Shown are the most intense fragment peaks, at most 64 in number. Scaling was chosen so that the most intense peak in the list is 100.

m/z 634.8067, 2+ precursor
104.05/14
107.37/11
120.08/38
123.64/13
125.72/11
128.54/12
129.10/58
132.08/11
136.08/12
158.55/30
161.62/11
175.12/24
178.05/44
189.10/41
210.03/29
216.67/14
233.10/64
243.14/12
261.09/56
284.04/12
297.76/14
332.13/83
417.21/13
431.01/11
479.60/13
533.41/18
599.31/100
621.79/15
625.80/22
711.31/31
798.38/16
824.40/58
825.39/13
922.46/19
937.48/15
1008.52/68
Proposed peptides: {"MEAIINSMTMK": "good, 90%"}
Mods: none; Formula: C52H93N13O17S3; Calculated monoisotopic mass: 1267.5975 Da; Precursor mass error: +1.1 ppm; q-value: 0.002; Precursor neutral mass: 1267.599 Da; Order not shown by the fragments: M1-E2, N6-K11
What each peak is:
* 332.13 = b3
* 1008.52 = y9
* 233.10 = a2
* 129.10 = y1-H2O
* 824.40 = y7
* 261.09 = b2
* 711.31 = y6
* 625.80 = parent-H2O²⁺
* 937.48 = y8
* 104.05 = Imm-M

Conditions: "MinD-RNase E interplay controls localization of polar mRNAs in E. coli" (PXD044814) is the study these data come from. The sample under study is from Escherichia coli. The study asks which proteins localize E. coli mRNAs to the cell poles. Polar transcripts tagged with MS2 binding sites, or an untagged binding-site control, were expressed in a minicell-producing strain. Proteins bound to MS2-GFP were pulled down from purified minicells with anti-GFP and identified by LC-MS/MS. Recorded for this sample: strain: chi1488 (minicell-producing); material: minicells (cell poles); extract: anti-GFP pull-down of MS2-GFP-bound RNA, on-bead tryptic digest. Enzyme: trypsin. Analysis was carried out on Q Exactive Plus. The software merged each recognised isotope cluster into one peak at charge 1.